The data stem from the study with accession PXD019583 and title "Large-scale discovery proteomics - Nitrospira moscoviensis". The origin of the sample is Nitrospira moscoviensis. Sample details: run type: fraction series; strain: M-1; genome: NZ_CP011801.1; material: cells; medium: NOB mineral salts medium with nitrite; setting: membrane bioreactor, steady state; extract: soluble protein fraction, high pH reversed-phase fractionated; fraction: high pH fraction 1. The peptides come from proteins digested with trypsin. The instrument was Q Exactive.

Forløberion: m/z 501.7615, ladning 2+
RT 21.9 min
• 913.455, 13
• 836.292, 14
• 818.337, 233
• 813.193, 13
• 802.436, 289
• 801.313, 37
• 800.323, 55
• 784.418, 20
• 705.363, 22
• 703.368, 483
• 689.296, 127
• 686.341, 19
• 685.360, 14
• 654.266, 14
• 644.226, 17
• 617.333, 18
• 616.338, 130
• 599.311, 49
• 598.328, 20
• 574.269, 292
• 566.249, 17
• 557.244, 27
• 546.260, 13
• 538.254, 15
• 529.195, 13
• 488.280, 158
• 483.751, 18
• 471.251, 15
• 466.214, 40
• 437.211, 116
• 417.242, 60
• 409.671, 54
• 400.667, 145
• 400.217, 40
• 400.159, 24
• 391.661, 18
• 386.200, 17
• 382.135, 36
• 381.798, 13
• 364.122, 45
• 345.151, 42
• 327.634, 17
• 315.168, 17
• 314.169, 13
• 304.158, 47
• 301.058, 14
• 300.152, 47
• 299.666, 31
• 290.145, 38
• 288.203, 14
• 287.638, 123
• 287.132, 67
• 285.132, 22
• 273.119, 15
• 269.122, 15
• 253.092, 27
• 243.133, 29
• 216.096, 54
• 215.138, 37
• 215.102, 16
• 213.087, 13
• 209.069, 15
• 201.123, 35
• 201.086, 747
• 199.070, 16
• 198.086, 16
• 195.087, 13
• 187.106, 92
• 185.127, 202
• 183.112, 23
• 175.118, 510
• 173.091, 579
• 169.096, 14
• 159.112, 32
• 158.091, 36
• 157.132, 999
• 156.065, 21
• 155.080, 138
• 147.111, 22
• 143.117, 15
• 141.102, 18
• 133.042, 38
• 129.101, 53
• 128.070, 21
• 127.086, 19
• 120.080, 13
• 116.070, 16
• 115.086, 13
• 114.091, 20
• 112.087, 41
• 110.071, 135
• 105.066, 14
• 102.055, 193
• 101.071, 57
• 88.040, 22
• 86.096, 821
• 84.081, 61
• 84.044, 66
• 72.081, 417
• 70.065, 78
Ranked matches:
- AEVSQALER, probability 99%
Formula: C41H71N13O16 | Calculated mass: 1001.5142 Da | Error: -5.7 ppm | Matched intensity: 71% | Order not shown by the fragments: A1-E2
Peak assignments:
157.13 → internal AL-CO
86.10 → imm. L/I
201.09 → b2
173.09 → a2
175.12 → y1
703.37 → y6
72.08 → imm. V
802.44 → y7
185.13 → internal AL
102.06 → imm. E
488.28 → y4
616.34 → y5
187.11 → internal VS
287.13 → y2-NH3
84.04 → imm. E-H2O
417.24 → y3
101.07 → imm. Q
216.10 → internal SQ
599.31 → y5-NH3
304.16 → y2
300.15 → b3
112.09 → imm. R-NH3
400.22 → y3-NH3
215.14 → internal LE-CO
158.09 → y1-NH3
159.11 → internal VS-CO
299.67 → y5-H2O 2+
243.13 → internal LE
598.33 → y5-H2O
784.42 → y7-H2O
686.34 → y6-NH3
386.20 → internal VSQA
198.09 → internal SQ-H2O
471.25 → y4-NH3
685.36 → y6-H2O
169.10 → internal VS-H2O
314.17 → internal ALE